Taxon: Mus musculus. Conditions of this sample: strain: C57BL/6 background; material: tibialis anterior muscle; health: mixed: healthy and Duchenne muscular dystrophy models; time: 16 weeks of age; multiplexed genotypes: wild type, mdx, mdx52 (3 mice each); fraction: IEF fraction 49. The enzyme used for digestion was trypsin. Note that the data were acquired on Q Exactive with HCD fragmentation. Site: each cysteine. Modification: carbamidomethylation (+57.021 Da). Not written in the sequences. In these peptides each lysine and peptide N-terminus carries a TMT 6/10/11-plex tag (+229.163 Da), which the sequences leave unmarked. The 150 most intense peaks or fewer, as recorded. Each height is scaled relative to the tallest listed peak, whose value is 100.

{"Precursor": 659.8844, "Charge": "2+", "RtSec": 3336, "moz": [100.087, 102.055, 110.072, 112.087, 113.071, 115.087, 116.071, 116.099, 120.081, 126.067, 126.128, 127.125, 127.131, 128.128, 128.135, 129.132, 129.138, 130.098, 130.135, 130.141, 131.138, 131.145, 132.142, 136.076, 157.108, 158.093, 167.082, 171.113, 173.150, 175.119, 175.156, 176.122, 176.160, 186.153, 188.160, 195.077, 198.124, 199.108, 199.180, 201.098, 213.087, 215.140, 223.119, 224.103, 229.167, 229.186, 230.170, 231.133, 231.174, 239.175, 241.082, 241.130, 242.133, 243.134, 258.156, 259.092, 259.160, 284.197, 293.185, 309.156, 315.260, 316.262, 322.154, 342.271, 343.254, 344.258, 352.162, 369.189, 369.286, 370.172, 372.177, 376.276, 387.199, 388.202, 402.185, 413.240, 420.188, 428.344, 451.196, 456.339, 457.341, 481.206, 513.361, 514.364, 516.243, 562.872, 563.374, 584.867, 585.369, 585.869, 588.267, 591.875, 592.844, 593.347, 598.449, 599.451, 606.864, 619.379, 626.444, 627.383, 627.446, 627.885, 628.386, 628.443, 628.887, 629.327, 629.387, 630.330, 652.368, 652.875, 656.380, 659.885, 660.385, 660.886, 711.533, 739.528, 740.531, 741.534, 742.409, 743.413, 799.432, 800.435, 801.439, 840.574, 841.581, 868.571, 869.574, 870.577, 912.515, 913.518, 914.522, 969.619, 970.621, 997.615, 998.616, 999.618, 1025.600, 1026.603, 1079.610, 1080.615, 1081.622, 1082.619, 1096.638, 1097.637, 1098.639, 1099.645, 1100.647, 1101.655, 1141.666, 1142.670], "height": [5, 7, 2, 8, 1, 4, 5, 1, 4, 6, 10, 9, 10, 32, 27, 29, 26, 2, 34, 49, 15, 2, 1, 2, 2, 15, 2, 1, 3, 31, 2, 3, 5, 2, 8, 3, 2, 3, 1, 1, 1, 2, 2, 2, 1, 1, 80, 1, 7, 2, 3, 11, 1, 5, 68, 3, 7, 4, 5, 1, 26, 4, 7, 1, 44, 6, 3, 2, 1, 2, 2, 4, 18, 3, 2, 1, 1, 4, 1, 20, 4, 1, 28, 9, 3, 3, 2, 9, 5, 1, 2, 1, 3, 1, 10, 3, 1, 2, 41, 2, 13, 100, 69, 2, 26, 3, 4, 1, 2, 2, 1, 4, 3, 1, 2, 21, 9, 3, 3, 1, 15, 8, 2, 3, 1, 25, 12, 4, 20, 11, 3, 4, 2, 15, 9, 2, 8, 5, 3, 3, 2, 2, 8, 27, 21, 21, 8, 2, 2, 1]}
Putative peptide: LLGLLEEM[Oxidation]R [99%]
Modified residues: oxidation on M8
Elemental formula: C55[13C]4H104N13[15N]O17S
Calculated monoisotopic mass: 1317.7529 Da
Matched intensity: 80%
Bonds covered: 8 of 8
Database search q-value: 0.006
Measured neutral mass: 1317.754 Da
Termini: one end was not made by the enzyme
Labelled peaks: 175.12 y1, 322.15 y2, 451.20 y3, 343.25 b1, 456.34 b2, 513.36 b3, 626.44 b4, 739.53 b5, 868.57 b6, 997.62 b7, 157.11 y1-H2O, 158.09 y1-NH3, 258.16 y2-CH4SO, 387.20 y3-CH4SO, 516.24 y4-CH4SO, 629.33 y5-CH4SO, 742.41 y6-CH4SO, 799.43 y7-CH4SO, 912.52 y8-CH4SO, 315.26 a1, 428.34 a2, 598.45 a4, 711.53 a5, 840.57 a6, 969.62 a7, 627.89 precursor-CH4SO^2, 659.89 precursor^2, 284.20 int(LGL), 372.18 int(LEE), 413.24 int(GLLE), 102.06 imm(E), 112.09 imm(R-NH3), 230.17 intact tag, 126.13 reporter, 127.13 reporter, 127.13 reporter, 128.13 reporter, 128.14 reporter, 129.13 reporter, 129.14 reporter, 130.14 reporter, 130.14 reporter, 131.14 reporter, 131.15 reporter, 132.14 reporter iso1, 176.12 y1 iso1, 231.17 intact tag iso1, 259.16 y2-CH4SO iso1, 316.26 a1 iso1, 344.26 b1 iso1, 388.20 y3-CH4SO iso1, 457.34 b2 iso1, 514.36 b3 iso1, 599.45 a4 iso1, 627.45 b4 iso1, 628.39 precursor-CH4SO^2 iso1, 628.89 precursor-CH4SO^2 iso2, 629.39 precursor-CH4SO^2 iso3, 630.33 y5-CH4SO iso1, 660.39 precursor^2 iso1, 660.89 precursor^2 iso2, 740.53 b5 iso1, 741.53 b5 iso2, 743.41 y6-CH4SO iso1, 800.44 y7-CH4SO iso1, 801.44 y7-CH4SO iso2, 841.58 a6 iso1, 869.57 b6 iso1, 870.58 b6 iso2, 913.52 y8-CH4SO iso1, 914.52 y8-CH4SO iso2, 970.62 a7 iso1, 998.62 b7 iso1, 999.62 b7 iso2